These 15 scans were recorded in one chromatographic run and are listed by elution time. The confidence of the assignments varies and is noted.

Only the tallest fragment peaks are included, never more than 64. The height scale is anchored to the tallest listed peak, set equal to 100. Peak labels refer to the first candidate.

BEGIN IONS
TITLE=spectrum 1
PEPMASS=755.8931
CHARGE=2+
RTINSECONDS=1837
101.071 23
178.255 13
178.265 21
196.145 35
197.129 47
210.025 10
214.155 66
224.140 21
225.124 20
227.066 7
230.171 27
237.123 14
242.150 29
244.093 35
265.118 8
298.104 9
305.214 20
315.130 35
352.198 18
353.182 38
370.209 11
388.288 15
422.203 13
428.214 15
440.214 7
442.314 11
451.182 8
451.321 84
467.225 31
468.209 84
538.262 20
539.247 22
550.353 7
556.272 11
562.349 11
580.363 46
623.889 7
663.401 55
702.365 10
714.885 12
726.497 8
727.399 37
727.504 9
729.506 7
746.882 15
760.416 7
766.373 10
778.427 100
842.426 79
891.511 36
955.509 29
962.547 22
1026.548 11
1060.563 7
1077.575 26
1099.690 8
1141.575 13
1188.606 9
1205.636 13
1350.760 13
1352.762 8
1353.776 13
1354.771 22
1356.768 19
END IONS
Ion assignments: a1 (101.07) | a2 (214.16) | b2-H2O (224.14) | b2-NH3 (225.12) | b2 (242.15) | int(QD) (244.09) | whole tag (305.21) | int(QDA) (315.13) | b3-H2O (352.20) | b3-NH3 (353.18) | b3 (370.21) | int(IQDA) (428.21) | y1 (451.32) | b4-H2O (467.23) | b4-NH3 (468.21) | b5-H2O (538.26) | b5-NH3 (539.25) | b5 (556.27) | y2-H2O (562.35) | y2 (580.36) | y3-CH4SO (663.40) | y3 (727.40) | prec-H2O²⁺ (746.88) | b7-H2O (766.37) | y4-CH4SO (778.43) | y4 (842.43) | y5-CH4SO (891.51) | y5 (955.51) | y6-CH4SO (962.55) | y6 (1026.55) | y7-CH4SO (1077.58) | y7 (1141.58) | y8-CH4SO (1205.64)
Matches:
1) QIQDAIDM[Oxidation]EK[TMTpro]: high

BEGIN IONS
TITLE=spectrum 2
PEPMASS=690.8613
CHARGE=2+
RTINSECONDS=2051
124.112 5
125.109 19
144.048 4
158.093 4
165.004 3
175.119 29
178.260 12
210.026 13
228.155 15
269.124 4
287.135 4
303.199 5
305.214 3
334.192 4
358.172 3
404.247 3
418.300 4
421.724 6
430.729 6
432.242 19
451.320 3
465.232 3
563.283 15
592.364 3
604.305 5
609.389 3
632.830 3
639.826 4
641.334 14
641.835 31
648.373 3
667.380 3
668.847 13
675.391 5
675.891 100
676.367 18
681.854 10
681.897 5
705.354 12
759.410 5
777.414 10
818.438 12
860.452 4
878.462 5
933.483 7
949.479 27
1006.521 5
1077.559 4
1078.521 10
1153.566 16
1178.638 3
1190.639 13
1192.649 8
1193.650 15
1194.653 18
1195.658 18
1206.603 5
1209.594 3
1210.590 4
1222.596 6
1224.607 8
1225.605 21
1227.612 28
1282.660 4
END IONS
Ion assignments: y1-NH3 (158.09) | y1 (175.12) | y2-NH3 (287.14) | whole tag (305.21) | y3-NH3 (358.17) | b2 (563.28) | y5 (604.31) | a3 (648.37) | b3 (676.37) | prec-H2O²⁺ (681.85) | y6 (705.35) | b4-H2O (759.41) | b4 (777.41) | y7 (818.44) | b5-H2O (860.45) | b5 (878.46) | b6 (1006.52) | b7 (1077.56) | b8 (1206.60)
Matches:
1) [TMTpro]-E[Dehydrated]M[Oxidation]LTTQAER: fairly high

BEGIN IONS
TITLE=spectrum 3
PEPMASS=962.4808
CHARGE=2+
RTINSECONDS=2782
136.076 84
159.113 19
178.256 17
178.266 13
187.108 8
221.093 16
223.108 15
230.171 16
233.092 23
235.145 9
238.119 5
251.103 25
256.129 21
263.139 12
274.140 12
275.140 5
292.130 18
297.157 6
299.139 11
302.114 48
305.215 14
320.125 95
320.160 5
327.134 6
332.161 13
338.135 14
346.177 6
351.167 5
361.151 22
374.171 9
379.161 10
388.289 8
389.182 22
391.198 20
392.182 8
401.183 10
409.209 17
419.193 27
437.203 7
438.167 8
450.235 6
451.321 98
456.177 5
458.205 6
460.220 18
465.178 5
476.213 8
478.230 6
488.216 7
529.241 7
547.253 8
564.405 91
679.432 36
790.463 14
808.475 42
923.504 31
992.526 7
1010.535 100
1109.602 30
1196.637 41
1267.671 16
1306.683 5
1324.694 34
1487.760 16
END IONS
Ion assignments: imm. Y (136.08) | int(SV-CO) (159.11) | int(SV) (187.11) | int(YG) (221.09) | a2 (223.11) | b2-H2O (233.09) | int(VY-CO) (235.15) | b2 (251.10) | int(SSV-H2O) (256.13) | int(VY) (263.14) | int(SSV) (274.14) | int(YGA) (292.13) | whole tag (305.22) | b3-H2O (320.13) | int(VYG) (320.16) | b3 (338.14) | int(YGAS) (379.16) | int(VYGA) (391.20) | a4 (409.21) | b4-H2O (419.19) | b4 (437.20) | y1 (451.32) | y2 (564.41) | y3 (679.43) | y4-H2O (790.46) | y4 (808.48) | y5 (923.50) | y6-H2O (992.53) | y6 (1010.54) | y7 (1109.60) | y8 (1196.64) | y9 (1267.67) | y10-H2O (1306.68) | y10 (1324.69) | y11 (1487.76)
Matches:
1) YSSVYGASVSDEDLK[TMTpro]: high

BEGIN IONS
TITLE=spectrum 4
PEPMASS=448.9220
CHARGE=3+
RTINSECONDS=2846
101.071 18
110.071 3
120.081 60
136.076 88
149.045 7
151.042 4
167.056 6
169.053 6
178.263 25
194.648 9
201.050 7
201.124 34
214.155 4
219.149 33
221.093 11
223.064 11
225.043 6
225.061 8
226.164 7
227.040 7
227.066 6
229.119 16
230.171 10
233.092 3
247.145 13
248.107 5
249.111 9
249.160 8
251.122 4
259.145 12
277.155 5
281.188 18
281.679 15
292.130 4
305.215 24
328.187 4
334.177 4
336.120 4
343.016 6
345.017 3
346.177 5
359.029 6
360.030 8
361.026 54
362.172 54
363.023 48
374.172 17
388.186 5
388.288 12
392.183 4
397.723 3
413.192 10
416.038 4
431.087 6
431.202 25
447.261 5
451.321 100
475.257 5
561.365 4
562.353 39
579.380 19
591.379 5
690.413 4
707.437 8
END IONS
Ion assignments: imm. Q (101.07) | imm. F (120.08) | imm. Y (136.08) | int(DL-CO) (201.12) | a2 (219.15) | int(YG) (221.09) | y1²⁺ (226.16) | int(DL) (229.12) | b2 (247.15) | int(LY-CO) (249.16) | int(LY) (277.16) | y2-NH3²⁺ (281.68) | int(YGA) (292.13) | whole tag (305.22) | int(VDL) (328.19) | a3 (334.18) | b3 (362.17) | int(DLY) (392.18) | a4 (447.26) | y1 (451.32) | b4 (475.26) | y2-H2O (561.37) | y2-NH3 (562.35) | y2 (579.38) | y4-NH3 (690.41) | y4 (707.44)
Matches:
1) FVDLYGAQK[TMTpro]: high

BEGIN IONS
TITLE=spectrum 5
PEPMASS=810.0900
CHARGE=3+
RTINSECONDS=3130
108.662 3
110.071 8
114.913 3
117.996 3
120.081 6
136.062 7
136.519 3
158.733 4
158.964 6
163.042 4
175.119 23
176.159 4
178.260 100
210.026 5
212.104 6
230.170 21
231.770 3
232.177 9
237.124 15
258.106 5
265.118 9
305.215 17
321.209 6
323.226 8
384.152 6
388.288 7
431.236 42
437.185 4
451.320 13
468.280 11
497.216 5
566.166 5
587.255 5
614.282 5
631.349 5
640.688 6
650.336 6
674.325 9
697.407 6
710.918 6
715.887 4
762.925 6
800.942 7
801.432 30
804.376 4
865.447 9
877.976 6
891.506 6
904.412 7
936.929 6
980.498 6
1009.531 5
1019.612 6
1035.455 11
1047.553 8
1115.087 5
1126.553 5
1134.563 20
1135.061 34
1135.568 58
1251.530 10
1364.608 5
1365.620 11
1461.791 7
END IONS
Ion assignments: y1 (175.12) | y4-NH3²⁺ (265.12) | whole tag (305.22) | y3 (431.24) | b1 (468.28) | b2 (631.35) | y5 (674.33) | y7 (904.41) | y13²⁺ (980.50) | y8 (1035.46) | y10 (1251.53) | y11 (1364.61) | y11 iso1 (1365.62)
Matches:
1) [TMTpro]-YYK[TMTpro]LSEMTEQDQQR as its M+1 isotope: high

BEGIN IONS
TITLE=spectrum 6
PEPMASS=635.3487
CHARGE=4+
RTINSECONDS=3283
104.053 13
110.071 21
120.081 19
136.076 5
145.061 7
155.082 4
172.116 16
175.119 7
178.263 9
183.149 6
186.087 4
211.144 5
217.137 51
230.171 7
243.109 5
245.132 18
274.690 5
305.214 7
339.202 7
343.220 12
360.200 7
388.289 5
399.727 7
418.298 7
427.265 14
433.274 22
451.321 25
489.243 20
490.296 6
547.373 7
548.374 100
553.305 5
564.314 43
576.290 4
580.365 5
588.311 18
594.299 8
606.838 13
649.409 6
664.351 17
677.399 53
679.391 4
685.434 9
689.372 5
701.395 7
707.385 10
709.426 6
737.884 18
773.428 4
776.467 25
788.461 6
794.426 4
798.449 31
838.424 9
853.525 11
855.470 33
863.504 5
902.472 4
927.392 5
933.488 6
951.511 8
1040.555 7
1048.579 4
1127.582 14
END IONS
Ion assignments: imm. M (104.05) | imm. H (110.07) | imm. F (120.08) | int(GS) (145.06) | a2 (217.14) | int(NQ) (243.11) | b2 (245.13) | y2²⁺ (274.69) | whole tag (305.21) | y3²⁺ (343.22) | y5²⁺ (427.27) | y1 (451.32) | y2 (548.37) | y9²⁺ (606.84) | y10²⁺ (664.35) | y3 (685.43) | y11²⁺ (737.88) | y12²⁺ (794.43) | b7 (838.42) | y5 (853.53) | b8 (951.51)
Matches:
1) MLINQHTLIFDGSTNPAHPK[TMTpro]: fairly high

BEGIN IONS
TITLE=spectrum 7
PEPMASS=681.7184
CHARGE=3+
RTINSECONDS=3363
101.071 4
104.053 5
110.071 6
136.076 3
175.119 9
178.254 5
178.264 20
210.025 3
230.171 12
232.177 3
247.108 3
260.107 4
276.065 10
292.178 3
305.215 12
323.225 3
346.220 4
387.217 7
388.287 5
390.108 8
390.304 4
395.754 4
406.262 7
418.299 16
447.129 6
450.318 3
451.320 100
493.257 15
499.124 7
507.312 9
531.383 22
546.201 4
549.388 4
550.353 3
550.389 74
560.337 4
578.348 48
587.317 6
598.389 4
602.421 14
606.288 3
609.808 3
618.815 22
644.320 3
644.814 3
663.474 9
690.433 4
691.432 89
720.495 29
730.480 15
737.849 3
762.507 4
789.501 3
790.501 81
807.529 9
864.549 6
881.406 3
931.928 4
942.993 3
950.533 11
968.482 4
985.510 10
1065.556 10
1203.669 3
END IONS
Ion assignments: int(VC[Carbamidomethyl]) (260.11) | int(C[Carbamidomethyl]D) (276.07) | whole tag (305.22) | int(C[Carbamidomethyl]DN) (390.11) | y5-NH3²⁺ (395.75) | b1 (406.26) | int(C[Carbamidomethyl]DNG) (447.13) | y1 (451.32) | b2 (507.31) | a3 (550.35) | y2 (550.39) | b3-H2O (560.34) | b3 (578.35) | y9-NH3²⁺ (618.82) | y3 (663.47) | b4 (691.43) | y4 (720.50) | a5 (762.51) | b5 (790.50) | y5 (807.53) | y6 (864.55) | b6 (950.53) | b7 (1065.56)
Matches:
1) [TMTpro]-TTALVC[Carbamidomethyl]DNGSGLVK[TMTpro]: high

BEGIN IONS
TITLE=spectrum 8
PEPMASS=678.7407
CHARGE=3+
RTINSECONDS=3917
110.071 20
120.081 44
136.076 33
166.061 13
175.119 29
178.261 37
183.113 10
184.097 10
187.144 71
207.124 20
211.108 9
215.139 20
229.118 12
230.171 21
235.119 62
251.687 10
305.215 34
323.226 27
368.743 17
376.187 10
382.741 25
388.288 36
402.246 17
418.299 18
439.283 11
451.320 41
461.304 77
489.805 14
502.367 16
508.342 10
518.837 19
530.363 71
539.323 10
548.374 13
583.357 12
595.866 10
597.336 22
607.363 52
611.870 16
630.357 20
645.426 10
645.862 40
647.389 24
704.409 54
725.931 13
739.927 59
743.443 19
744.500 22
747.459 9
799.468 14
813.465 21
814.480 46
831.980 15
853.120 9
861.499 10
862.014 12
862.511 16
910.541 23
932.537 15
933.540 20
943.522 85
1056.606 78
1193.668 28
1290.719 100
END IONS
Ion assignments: imm. H (110.07) | y1 (175.12) | a2 (187.14) | b2 (215.14) | whole tag (305.22) | y3 (402.25) | b6²⁺ (489.81) | y10²⁺ (597.34) | y13³⁺ (607.36) | y5 (630.36) | y11²⁺ (645.86) | y6 (743.44) | b4 (744.50) | y7 (814.48) | y12²⁺ (862.01) | y12²⁺ iso1 (862.51) | y13²⁺ (910.54) | y8 (943.52) | y9 (1056.61) | y10 (1193.67) | y11 (1290.72)
Matches:
1) TLPK[TMTpro]PHLEAIVENLR: high

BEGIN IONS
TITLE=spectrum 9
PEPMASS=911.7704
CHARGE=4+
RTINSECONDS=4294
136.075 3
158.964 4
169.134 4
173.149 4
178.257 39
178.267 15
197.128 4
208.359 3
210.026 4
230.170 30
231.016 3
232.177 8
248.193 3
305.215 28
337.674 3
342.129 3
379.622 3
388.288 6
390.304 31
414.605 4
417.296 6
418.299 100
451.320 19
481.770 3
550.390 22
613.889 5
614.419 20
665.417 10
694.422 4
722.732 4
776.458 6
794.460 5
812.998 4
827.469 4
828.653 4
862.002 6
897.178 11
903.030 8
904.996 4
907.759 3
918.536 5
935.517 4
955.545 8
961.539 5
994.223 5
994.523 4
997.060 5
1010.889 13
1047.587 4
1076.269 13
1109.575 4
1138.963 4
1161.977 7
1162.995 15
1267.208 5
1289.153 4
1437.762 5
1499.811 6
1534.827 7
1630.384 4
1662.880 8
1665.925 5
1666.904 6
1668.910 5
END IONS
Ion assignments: imm. Y (136.08) | int(PV-CO) (169.13) | int(PV) (197.13) | whole tag (305.22) | int(PED) (342.13) | a1 (390.30) | b1 (418.30) | y1 (451.32) | y2 (550.39) | y5²⁺ (613.89) | b3 (614.42) | y3 (665.42) | b7²⁺ (694.42) | y4-H2O (776.46) | y4 (794.46) | b10²⁺ (862.00) | y15³⁺ (897.18) | y10²⁺ (905.00) | b11²⁺ (918.54) | y16³⁺ (935.52) | b6 (955.55) | y11²⁺ (961.54) | y12²⁺ (997.06) | y18³⁺ (1010.89) | y13²⁺ (1047.59) | y20³⁺ (1076.27)
Matches:
1) [TMTpro]-IPVPEDK[TMTpro]YTALVD[Dehydrated]QEEK[TMTpro]EDVK[TMTpro]: low
2) [TMTpro]-IPVPEDK[TMTpro]YTALVDQE[Dehydrated]EK[TMTpro]EDVK[TMTpro]: very low
3) [TMTpro]-IPVPEDK[TMTpro]YTALVDQEE[Dehydrated]K[TMTpro]EDVK[TMTpro]: very low
Too few site-determining ions to place the modification firmly.

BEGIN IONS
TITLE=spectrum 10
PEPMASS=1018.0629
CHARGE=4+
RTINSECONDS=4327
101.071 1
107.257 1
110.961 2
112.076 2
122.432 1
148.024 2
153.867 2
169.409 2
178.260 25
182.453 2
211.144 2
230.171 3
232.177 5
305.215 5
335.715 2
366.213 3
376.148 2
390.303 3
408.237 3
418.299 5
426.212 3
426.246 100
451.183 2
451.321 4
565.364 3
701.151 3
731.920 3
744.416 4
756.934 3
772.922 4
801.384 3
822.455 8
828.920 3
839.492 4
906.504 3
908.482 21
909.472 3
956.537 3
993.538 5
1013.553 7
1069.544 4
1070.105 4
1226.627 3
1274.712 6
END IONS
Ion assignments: int(PI) (211.14) | whole tag (305.22) | int(PYD) (376.15) | a1 (390.30) | y4-H2O (408.24) | b1 (418.30) | y4 (426.25) | b7²⁺ (744.42) | b8²⁺ (772.92) | y7 (801.38) | b9²⁺ (822.46) | b11²⁺ (908.48) | b13²⁺ (1013.55) | b14²⁺ (1070.11)
Matches:
1) [TMTpro]-IC[Carbamidomethyl]AENK[TMTpro]YGVGDPILTEPAIAK[TMTpro]NPYDPPGR as its M+1 isotope: fairly high

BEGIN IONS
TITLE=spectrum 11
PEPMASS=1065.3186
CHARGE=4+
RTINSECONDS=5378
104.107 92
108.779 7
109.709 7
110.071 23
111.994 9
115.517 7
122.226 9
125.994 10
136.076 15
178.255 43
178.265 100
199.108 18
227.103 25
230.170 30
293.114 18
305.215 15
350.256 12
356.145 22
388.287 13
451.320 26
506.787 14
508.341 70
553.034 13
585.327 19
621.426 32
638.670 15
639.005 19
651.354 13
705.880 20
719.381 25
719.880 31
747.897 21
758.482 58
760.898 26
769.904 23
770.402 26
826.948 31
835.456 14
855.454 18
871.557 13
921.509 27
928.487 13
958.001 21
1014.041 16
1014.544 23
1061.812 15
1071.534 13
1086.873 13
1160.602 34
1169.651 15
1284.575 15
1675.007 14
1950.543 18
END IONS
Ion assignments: imm. H (110.07) | imm. Y (136.08) | whole tag (305.22) | int(PEE) (356.15) | y1 (451.32) | y2 (508.34) | b5²⁺ (585.33) | y3 (621.43) | b7²⁺ (719.38) | b7²⁺ iso1 (719.88) | y4 (758.48) | b8-H2O²⁺ (760.90) | b8²⁺ (769.90) | b8²⁺ iso1 (770.40) | y5 (871.56) | y14²⁺ (921.51) | b11²⁺ (928.49) | b5 (1169.65)
Matches:
1) [TMTpro]-K[TMTpro]MGEDMHTIGFGIYEVPEELTGQTN[Deamidated]IHLGK[TMTpro]: low
2) [TMTpro]-K[TMTpro]MGEDMHTIGFGIYEVPEELTGQTNIHLGK[TMTpro] as its M+1 isotope: very low
3) [TMTpro]-K[TMTpro]MGEDMHTIGFGIYEVPEELTGQ[Deamidated]TNIHLGK[TMTpro]: very low
The 1 Da shift has two readings: isotope or deamidation.

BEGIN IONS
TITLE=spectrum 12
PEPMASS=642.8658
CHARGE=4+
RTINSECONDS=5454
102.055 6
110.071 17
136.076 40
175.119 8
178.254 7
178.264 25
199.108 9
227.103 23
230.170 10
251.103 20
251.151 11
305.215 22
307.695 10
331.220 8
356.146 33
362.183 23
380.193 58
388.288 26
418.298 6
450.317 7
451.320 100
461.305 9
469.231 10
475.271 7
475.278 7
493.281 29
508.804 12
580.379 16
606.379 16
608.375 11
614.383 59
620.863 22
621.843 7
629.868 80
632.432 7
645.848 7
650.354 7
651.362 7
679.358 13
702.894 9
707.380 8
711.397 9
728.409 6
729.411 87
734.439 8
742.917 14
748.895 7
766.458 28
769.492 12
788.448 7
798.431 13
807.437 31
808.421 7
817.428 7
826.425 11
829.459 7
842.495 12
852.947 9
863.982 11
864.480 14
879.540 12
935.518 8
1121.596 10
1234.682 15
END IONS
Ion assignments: a1 (102.06) | imm. H (110.07) | imm. Y (136.08) | int(PE-CO) (199.11) | int(PE) (227.10) | int(IH) (251.15) | whole tag (305.22) | y2²⁺ (307.70) | int(PEE) (356.15) | b3-H2O (362.18) | b3 (380.19) | y1 (451.32) | int(PEEL) (469.23) | b4-H2O (475.27) | b4 (493.28) | int(FK[TMTpro]) (580.38) | y2 (614.38) | b7-H2O²⁺ (620.86) | b7²⁺ (629.87) | a5 (651.36) | b5 (679.36) | y3-H2O (711.40) | y3 (729.41) | b9²⁺ (742.92) | int(WFK[TMTpro]) (766.46) | int(K[TMTpro]PEE) (788.45) | b10-H2O²⁺ (798.43) | b10²⁺ (807.44) | b6-H2O (808.42) | b6 (826.43) | y4 (842.50) | b11²⁺ (863.98) | b11²⁺ iso1 (864.48) | int(LWFK[TMTpro]) (879.54)
Matches:
1) EIHLWFK[TMTpro]PEELIDYK[TMTpro]: high

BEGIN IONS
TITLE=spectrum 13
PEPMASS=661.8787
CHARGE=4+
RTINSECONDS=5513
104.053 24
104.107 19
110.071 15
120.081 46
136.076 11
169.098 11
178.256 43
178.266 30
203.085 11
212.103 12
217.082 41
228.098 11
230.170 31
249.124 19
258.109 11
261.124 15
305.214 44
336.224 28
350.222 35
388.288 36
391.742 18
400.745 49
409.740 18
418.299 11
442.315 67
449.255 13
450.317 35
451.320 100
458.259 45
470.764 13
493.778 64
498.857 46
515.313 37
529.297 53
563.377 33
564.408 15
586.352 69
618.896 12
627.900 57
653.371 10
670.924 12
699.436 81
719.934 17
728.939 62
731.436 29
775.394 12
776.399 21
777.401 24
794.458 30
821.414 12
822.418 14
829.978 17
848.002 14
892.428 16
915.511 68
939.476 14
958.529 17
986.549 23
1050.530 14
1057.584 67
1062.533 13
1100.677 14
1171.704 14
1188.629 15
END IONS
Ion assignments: nothing assigned
Matches: unknown

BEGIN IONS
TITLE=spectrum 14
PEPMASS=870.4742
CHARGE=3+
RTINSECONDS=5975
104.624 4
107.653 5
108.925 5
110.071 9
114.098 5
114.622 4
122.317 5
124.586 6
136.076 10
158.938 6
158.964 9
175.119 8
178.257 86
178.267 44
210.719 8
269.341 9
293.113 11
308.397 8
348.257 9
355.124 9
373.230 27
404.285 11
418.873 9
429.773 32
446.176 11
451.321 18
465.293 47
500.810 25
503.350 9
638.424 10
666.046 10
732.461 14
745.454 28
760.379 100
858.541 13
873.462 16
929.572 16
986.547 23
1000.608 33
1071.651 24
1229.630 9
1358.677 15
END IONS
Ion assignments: y1 (175.12) | b1 (404.29) | b5²⁺ (429.77) | b6²⁺ (465.29) | b7²⁺ (500.81) | b5 (858.54) | b6 (929.57) | b7 (1000.61)
Matches:
1) [TMTpro]-VIARNAAGVFSEPSESTGAITAR as its M+1 isotope: low

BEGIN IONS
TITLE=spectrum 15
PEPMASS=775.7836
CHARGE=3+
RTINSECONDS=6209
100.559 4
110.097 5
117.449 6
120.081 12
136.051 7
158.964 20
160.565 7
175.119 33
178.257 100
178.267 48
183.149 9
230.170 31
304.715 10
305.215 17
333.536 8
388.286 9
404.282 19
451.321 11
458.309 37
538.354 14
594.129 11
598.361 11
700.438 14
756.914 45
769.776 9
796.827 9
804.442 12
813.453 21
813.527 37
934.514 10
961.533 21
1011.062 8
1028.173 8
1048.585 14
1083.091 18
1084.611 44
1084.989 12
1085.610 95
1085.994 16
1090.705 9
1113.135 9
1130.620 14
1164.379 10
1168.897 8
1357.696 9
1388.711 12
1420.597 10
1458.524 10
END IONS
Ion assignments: y1 (175.12) | whole tag (305.22) | b1 (404.28) | y4 (458.31) | b5²⁺ (598.36) | y6 (700.44) | b7²⁺ (756.91) | prec-H2O³⁺ (769.78) | b8-H2O²⁺ (804.44) | b8²⁺ (813.45) | y7 (813.53) | b10²⁺ (934.51) | y13²⁺ (961.53) | b12-NH3²⁺ (1011.06) | y9 (1130.62) | y11 (1388.71)
Matches:
1) [TMTpro]-VTK[TMTpro]EEW[Oxidation]DIIEGLIR: medium

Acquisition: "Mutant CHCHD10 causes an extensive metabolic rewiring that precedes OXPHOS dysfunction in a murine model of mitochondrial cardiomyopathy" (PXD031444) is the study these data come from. Organism(s): Mus musculus. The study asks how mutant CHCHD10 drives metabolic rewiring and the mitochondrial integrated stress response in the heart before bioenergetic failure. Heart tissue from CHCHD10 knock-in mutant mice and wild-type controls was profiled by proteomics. enzyme=trypsin. Fragmentation by HCD; spectra measured on Orbitrap Fusion Lumos.